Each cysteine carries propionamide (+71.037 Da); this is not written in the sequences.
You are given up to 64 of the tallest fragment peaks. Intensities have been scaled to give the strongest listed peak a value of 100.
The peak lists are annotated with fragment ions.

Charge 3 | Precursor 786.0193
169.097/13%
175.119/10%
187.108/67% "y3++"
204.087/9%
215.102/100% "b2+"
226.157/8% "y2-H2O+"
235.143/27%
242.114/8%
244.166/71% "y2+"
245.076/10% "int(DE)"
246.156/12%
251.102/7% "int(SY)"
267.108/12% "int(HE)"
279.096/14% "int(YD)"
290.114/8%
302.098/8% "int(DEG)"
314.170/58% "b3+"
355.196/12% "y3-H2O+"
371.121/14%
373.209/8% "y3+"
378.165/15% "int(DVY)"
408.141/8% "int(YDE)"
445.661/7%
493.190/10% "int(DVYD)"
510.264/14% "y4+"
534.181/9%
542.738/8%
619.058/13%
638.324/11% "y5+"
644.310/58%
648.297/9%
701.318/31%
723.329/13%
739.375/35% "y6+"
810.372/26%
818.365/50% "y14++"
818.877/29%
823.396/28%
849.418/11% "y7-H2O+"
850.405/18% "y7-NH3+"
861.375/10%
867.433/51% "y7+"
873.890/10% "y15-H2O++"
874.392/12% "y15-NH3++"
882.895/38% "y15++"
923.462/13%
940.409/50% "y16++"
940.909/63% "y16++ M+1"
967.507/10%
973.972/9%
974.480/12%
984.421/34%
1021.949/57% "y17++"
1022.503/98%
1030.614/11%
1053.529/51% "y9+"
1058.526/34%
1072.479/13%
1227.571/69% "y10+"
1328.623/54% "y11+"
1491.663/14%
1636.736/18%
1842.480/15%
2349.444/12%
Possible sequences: {"VDVYDEGSYTCSVQTQHEPK": 0.99}
Chemical formula: C100H150N26O38S
Monoisotopic mass: 2355.0325 Da
Precursor mass error: +1.5 ppm
Backbone bonds with an ion: 14 of 19
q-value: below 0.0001
Precursor neutral mass: 2355.036 Da

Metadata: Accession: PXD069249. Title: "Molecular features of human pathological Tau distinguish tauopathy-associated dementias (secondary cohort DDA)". Organism of origin: Homo sapiens. Sample details: material: brain tissue, Brodmann area 39; extract: sarkosyl-insoluble fraction; clinical group: progressive supranuclear palsy. The digest was prepared with trypsin. Instrument: Q Exactive HF (fragmentation by HCD).